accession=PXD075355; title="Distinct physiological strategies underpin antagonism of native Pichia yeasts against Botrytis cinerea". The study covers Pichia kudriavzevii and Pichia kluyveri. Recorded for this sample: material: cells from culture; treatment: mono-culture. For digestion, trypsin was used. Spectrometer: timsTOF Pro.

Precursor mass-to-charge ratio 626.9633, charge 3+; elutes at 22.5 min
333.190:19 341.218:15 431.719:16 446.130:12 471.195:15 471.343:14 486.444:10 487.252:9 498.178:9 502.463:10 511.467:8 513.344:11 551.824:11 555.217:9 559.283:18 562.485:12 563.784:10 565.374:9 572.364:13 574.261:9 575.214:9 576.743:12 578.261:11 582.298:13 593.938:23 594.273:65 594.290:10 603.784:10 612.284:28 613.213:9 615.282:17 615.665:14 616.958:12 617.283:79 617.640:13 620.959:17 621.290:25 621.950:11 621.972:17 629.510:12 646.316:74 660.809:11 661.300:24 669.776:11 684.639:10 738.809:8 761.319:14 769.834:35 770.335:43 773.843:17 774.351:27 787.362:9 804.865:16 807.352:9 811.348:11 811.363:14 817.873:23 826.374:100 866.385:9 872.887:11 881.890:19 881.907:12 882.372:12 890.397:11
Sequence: VQLSIWPGGAADSPEGTR and a potassium ion in place of a proton (+37.956 Da), position not fixed by the fragments
Posterior probability: 90%
Fragment matches: y16++ at 826.374, y6 at 646.316, y15++ 13C at 770.335, y15++ at 769.834, precursor-NH3+++ at 621.290, y16-NH3++ at 817.873, y17+++ at 593.938, y17-NH3++ at 881.890, y3 at 333.190, y5 at 559.283, precursor-H2O+++ at 620.959, b3 at 341.218, y9++ at 471.195, y15-NH3++ at 761.319, y12++ at 576.743, y17++ at 890.397, y13++ at 669.776